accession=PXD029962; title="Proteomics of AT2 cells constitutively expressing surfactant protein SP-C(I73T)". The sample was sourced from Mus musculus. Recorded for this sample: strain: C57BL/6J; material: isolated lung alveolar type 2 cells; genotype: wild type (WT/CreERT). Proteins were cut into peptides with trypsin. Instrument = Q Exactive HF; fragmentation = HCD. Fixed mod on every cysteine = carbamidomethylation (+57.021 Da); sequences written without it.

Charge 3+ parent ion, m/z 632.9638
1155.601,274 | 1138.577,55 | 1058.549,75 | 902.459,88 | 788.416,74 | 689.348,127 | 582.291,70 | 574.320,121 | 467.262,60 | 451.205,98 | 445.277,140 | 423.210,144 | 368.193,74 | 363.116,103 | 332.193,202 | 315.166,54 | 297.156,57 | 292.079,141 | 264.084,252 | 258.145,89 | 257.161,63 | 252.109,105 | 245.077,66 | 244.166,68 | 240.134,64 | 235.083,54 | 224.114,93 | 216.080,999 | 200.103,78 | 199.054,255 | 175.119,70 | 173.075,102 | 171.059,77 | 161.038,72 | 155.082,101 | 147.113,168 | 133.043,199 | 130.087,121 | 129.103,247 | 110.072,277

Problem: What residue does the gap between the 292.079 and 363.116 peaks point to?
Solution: Delta = 71.037; match: alanine (A) (residue mass 71.037).

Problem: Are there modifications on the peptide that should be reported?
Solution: No modifications to list.

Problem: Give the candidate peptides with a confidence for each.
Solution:
#1 CMAQNHPGVNVDELGQK	99%

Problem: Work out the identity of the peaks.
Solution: 147.113 y1 | 332.193 y3 | 445.277 y4 | 574.320 y5 | 689.348 y6 | 788.416 y7 | 902.459 y8 | 1058.549 y10 | 1155.601 y11 | 292.079 b2 | 363.116 b3 | 129.103 y1-H2O | 130.087 y1-NH3 | 257.161 y2-H2O | 258.145 y2-NH3 | 315.166 y3-NH3 | 1138.577 y11-NH3 | 133.043 a1 | 264.084 a2 | 155.082 internal PG | 200.103 internal AQ | 224.114 internal NH-CO | 245.077 internal DE | 252.109 internal NH | 368.193 internal PGVN | 451.205 internal AQNH | 467.262 internal PGVNV | 582.291 internal PGVNVD | 110.072 H immonium

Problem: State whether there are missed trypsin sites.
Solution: Missed sites: 0.

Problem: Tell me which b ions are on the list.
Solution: b2 and b3.

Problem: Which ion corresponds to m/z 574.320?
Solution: Identity of m/z 574.320: y5 - the last 5 residues (ELGQK), charge 1+.

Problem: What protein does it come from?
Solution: Mucin-2 (Muc5b, E9Q5I3), residues 1615 to 1631.